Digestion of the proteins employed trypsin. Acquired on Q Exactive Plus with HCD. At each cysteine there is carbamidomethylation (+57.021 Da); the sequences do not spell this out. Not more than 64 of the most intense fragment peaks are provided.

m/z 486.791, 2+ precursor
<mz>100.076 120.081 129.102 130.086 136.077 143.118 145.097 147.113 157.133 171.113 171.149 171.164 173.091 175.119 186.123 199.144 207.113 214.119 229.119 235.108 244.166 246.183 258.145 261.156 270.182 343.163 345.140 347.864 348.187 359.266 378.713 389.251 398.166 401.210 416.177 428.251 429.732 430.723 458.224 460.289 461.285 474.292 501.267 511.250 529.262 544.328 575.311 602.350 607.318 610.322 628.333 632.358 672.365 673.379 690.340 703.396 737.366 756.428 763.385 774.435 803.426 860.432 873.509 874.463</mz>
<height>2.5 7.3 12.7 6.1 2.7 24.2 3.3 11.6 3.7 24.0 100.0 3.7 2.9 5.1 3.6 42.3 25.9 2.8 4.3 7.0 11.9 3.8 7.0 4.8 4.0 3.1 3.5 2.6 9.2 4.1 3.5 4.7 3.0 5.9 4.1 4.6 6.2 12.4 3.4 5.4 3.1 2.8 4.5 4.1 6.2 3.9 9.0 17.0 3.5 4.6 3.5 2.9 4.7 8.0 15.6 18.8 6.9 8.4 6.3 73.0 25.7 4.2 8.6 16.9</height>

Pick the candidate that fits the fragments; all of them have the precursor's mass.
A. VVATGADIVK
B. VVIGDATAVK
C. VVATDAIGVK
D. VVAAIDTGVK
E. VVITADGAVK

Choose A, VVATGADIVK. A count of matched b and y ions gives 11 for A, 5 for B, 9 for C, 8 for D and 5 for E.

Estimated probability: 99%
Explained peaks: y1-H2O (129.102), y1-NH3 (130.086), int. AT-CO (145.097), y1 (147.113), a2 (171.149), int. AT (173.091), b2 (199.144), int. DI (229.119), y2 (246.183), b3 (270.182), int. TGAD (345.140), y3 (359.266), y8-H2O 2+ (378.713), b5 (428.251), y4 (474.292), y6 (602.350), y7 (703.396), y8-H2O (756.428), y8 (774.435), y9 (873.509)
Apparently also in the isolation window: VALDNLSNK/2 at m/z 487.27, with b2 (171.113), y2 (261.156), y3 (348.187), y6 (690.340), y7 (803.426), y8 (874.463)